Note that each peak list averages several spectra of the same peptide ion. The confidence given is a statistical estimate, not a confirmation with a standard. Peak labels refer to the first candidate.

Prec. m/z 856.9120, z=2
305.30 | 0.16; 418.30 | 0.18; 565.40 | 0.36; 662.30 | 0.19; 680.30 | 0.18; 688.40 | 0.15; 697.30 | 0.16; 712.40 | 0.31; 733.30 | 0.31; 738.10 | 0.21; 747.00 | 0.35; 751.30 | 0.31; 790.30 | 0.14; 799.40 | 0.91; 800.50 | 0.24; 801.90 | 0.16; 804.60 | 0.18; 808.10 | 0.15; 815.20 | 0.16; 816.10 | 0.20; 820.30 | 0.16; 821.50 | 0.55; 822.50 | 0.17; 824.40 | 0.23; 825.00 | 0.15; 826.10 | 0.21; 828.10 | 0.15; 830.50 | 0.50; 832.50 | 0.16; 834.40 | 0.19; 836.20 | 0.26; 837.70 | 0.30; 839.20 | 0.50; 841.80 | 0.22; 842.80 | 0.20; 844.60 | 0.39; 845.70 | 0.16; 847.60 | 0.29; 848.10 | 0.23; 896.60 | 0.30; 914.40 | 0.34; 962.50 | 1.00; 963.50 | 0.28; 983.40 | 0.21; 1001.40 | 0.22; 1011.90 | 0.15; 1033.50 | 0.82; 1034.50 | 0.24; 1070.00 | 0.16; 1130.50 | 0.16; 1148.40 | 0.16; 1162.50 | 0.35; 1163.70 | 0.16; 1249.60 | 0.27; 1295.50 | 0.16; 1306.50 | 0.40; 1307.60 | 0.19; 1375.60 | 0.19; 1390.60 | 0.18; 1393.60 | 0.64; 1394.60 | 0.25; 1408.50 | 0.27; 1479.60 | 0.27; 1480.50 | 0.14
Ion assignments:
- 418.30: y4
- 565.40: y5 +F
- 712.40: y6 +F
- 799.40: y7 +S
- 962.50: y8 +Y
- 1033.50: y9 +A
- 1162.50: y10 +E
- 1249.60: y11 +S
- 1306.50: y12 +G
- 1393.60: y13 +S
- 697.30: y13++
- 747.00: y14++ +V
- 680.30: b7
- 751.30: b8 +A
- 914.40: b9 +Y
- 1001.40: b10 +S
- 1148.40: b11 +F
- 1295.50: b12 +F
- 1408.50: b13 +L
- 1479.60: b14 +A
- 1375.60: y13-H2O
- 662.30: b7-H2O
- 733.30: b8-H2O
- 983.40: b10-H2O
- 1130.50: b11-H2O
- 1390.60: b13-H2O
- 848.10: p-H2O++
- 800.50: y7 isotope
- 963.50: y8 isotope
- 1034.50: y9 isotope
- 1163.70: y10 isotope
- 1307.60: y12 isotope
- 1394.60: y13 isotope
- 1480.50: b14 isotope
First choice: GYVSGSEAYSFFLASK (0.99)
Modified residues: none | Calculated monoisotopic mass: 1711.8094 Da | Bond coverage: 13 of 15 | Source protein: Uncharacterized calcium-binding protein C800.10c (SPBC800.10c, Q9HGL2) | Location: 276-291 | Order not fixed by the main ion series: G1-Y2, S15-K16

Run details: Sample origin: Schizosaccharomyces pombe. Fragmentation: CID. Fragment masses are of low resolution, good to about 0.5 m/z.